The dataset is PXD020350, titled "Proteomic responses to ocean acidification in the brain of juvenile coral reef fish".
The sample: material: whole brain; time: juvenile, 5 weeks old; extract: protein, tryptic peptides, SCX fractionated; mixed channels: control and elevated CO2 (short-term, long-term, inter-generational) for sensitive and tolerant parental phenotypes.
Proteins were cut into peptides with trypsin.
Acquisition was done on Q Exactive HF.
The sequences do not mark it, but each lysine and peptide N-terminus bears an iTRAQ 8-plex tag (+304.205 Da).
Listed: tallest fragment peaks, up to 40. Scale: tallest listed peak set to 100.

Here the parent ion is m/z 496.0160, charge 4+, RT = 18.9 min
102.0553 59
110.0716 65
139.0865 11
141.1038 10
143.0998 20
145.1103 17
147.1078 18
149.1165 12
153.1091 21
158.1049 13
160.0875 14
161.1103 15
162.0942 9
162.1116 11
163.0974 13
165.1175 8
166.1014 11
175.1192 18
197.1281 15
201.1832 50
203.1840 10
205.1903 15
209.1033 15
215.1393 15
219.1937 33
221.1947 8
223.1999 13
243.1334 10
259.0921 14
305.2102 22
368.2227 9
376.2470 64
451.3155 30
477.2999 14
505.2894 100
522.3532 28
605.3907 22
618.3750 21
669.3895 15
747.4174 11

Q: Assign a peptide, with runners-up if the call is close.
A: AELEELDAHM[Oxidation]AK
P(correct): 0.99

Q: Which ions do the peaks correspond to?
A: b2 = 505.29 | Imm-H = 110.07 | b1 = 376.25 | Imm-E = 102.06 | y1 = 451.32 | y2 = 522.35 | intact tag = 305.21 | y3-CH4SO = 605.39 | b3 = 618.38 | y3 = 669.39 | a2 = 477.30 | b4 = 747.42

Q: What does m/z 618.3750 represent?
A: The peak at m/z 618.3750 is b3: the first 3 residues (AEL), charge 1+.